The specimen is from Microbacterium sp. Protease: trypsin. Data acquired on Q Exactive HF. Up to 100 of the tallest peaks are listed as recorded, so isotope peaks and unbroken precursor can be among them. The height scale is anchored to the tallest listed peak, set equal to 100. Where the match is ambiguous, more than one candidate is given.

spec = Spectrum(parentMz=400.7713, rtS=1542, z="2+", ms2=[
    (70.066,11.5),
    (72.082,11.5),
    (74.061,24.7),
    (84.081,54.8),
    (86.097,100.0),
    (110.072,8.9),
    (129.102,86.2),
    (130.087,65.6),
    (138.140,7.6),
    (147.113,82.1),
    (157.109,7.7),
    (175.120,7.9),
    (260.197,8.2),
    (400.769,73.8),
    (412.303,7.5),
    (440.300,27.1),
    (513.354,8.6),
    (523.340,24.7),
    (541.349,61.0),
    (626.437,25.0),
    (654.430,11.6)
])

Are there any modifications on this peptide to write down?
No modification to report.

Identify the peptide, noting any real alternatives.
1. RAIVTLK [95%]

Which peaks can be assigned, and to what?
72.082 (V immonium), 74.061 (T immonium), 84.081 (K-NH3 immonium), 86.097 (L/I immonium), 129.102 (y1-H2O), 130.087 (y1-NH3), 147.113 (y1), 260.197 (y2), 400.769 (precursor(2+)), 412.303 (a4), 440.300 (b4), 513.354 (a5), 523.340 (b5-H2O), 541.349 (b5), 626.437 (a6), 654.430 (b6)

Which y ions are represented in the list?
y1 and y2.

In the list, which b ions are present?
b4, b5 and b6.